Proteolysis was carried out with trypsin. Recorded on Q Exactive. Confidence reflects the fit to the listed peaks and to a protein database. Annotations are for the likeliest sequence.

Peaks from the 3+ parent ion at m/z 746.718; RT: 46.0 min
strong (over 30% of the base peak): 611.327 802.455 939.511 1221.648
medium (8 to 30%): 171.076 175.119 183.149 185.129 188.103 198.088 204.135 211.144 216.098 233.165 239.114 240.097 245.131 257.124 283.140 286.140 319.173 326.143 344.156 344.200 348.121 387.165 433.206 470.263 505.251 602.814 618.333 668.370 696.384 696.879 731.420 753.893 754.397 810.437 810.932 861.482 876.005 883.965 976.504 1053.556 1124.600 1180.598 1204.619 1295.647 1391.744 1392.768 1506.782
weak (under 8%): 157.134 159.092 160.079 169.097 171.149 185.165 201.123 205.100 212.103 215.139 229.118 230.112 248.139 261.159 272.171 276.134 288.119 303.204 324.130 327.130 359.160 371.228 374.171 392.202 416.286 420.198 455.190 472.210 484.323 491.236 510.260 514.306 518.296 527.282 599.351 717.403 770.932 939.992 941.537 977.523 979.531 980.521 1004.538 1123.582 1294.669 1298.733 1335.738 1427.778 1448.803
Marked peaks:
mz,ion
175.119,y1 +R
319.173,y3 +GS
505.251,y4 +W
618.333,y5 +L
731.420,y6 +L
802.455,y7 +A
939.511,y8 +H
470.263,y8^2+
1053.556,y9 +N
527.282,y9^2+
1124.600,y10 +A
1221.648,y11 +P
611.327,y11^2+
1391.744,y13 +GL
696.384,y13^2+
1506.782,y14 +D
753.893,y14^2+
810.437,y15^2+ +I
883.965,y16^2+ +F
216.098,b2 +NT
344.156,b3 +Q
472.210,b4 +Q
1204.619,y11-NH3
602.814,y11-NH3^2+
198.088,b2-H2O
326.143,b3-H2O
327.130,b3-NH3
455.190,b4-NH3
188.103,a2
157.134,AL-CO internal
169.097,PA internal
183.149,LP-CO internal
185.129,AL internal
201.123,ID-CO internal
211.144,LP internal
212.103,TQ-H2O internal
229.118,ID internal
230.112,TQ internal
233.165,FI-CO internal
248.139,QF-CO internal
257.124,QQ internal
261.159,FI internal
276.134,QF internal
283.140,PAN internal
286.140,IDG internal
420.198,PANH internal
433.206,FIDG internal
491.236,PANHA internal
159.092,immonium W
696.879,y13^2+ isotope
754.397,y14^2+ isotope
810.932,y15^2+ isotope
Peptide candidates:
  NTQQFIDGLPANHALLWGSR, probability 0.95
Molecular formula: C100H152N30O29 | Intensity explained: 68% | Backbone bonds with an ion: 16 of 19 | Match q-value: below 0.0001 | Observed mass: 2237.132 Da | Residues whose order the peaks leave open: N1-T2, G8-L9, G18-S19